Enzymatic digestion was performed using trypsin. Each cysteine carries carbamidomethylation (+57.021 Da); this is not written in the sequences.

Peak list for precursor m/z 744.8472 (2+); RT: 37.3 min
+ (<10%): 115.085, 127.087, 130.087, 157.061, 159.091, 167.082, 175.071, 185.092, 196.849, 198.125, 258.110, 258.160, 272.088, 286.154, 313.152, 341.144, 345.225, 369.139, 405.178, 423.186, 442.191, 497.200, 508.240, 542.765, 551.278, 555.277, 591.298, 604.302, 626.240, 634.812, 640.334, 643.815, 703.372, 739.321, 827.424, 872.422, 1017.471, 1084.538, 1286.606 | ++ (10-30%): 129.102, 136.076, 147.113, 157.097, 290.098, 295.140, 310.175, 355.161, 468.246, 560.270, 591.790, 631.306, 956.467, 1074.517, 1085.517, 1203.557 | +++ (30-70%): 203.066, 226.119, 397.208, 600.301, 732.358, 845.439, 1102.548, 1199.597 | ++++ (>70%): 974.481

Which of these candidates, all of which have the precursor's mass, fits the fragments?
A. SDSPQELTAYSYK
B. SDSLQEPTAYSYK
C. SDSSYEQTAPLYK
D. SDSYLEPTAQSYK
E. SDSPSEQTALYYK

Select A (SDSPQELTAYSYK).

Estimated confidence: high, 99%
Identified fragments: 129.102 y1-H2O; 130.087 y1-NH3; 136.076 Y immonium; 147.113 y1; 157.097 internal SP-CO; 167.082 internal SP-H2O; 175.071 a2; 185.092 internal SP; 198.125 internal PQ-CO; 203.066 b2; 226.119 internal PQ; 258.110 internal QE; 272.088 b3-H2O; 290.098 b3; 295.140 internal SPQ-H2O; 310.175 y2; 313.152 internal SPQ; 355.161 internal PQE; 369.139 b4-H2O; 397.208 y3; 423.186 internal TAYS; 442.191 internal SPQE; 468.246 internal PQEL; 497.200 b5-H2O; 542.765 y9-H2O²⁺; 560.270 y4; 591.298 y10-H2O²⁺; 591.790 y10-NH3²⁺; 600.301 y10²⁺; 626.240 b6-H2O; 631.306 y5; 634.812 y11-H2O²⁺; 640.334 internal PQELTA; 643.815 y11²⁺; 732.358 y6; 739.321 b7-H2O; 827.424 y7-H2O; 845.439 y7; 956.467 y8-H2O; 974.481 y8; 1084.538 y9-H2O; 1085.517 y9-NH3; 1102.548 y9; 1199.597 y10